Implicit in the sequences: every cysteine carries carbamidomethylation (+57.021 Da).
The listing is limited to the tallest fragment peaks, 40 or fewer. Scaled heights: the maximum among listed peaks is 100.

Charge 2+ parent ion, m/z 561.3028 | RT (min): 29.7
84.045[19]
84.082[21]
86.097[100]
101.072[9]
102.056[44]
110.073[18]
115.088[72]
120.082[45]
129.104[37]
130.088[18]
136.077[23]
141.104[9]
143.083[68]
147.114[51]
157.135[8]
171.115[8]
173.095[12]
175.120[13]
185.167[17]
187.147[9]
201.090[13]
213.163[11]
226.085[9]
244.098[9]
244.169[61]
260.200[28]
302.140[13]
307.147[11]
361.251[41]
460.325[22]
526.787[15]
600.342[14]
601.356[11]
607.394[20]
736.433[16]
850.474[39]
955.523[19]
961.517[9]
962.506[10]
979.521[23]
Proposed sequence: AAENEFVTLK - 99%
Modified residues: none
Molecular formula: C50H80N12O17
Theoretical neutral mass: 1120.5764 Da
Bond coverage: 7 of 9
Precursor neutral mass: 1120.591 Da
Peptide ends: one end was not made by the enzyme
Identified fragments:
ion	m/z
imm. E-H2O	84.045
imm. K-NH3	84.082
imm. L/I	86.097
imm. E	102.056
a2	115.088
imm. F	120.082
y1-H2O	129.104
y1-NH3	130.088
b2	143.083
y1	147.114
AE-CO internal	173.095
AE internal	201.090
EN-H2O internal	226.085
EN internal	244.098
y2	260.200
y3	361.251
y5	607.394
y6	736.433
y7	850.474
y8-H2O	961.517
y8	979.521

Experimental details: The sample was prepared from Homo sapiens. Experimental condition: strain: HK-2; material: cells. Proteins were digested with trypsin. The peptide ions were fragmented by HCD; the mass spectrometer was Q Exactive.